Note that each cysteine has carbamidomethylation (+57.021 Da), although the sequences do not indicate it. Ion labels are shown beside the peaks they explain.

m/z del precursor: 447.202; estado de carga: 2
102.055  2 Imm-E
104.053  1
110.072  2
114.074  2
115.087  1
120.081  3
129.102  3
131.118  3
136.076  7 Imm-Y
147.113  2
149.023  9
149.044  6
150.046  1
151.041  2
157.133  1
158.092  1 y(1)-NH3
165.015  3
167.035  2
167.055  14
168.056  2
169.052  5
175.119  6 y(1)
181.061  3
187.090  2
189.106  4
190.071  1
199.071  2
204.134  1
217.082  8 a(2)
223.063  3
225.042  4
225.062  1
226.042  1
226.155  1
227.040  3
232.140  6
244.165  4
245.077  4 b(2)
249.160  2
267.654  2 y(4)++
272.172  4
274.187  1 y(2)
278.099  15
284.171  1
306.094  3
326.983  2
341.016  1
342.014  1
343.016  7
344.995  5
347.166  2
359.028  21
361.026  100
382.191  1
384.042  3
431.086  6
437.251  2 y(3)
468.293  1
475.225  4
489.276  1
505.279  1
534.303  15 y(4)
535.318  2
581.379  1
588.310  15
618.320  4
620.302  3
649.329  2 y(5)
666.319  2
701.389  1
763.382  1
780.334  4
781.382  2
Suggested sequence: DEDPYVR
Probability correct: 90%
Mods: none; Formula: C38H56N10O15; Matched intensity: 14%; Backbone bonds with an ion: 5 of 6; Residues whose order the peaks leave open: D1-E2

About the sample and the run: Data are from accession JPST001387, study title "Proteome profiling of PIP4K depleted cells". The origin of the sample is Homo sapiens. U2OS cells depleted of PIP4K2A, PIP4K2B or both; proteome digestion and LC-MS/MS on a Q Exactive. Experimental condition: strain: U2OS; material: cells. Digestion protease: trypsin. Recorded on Q Exactive.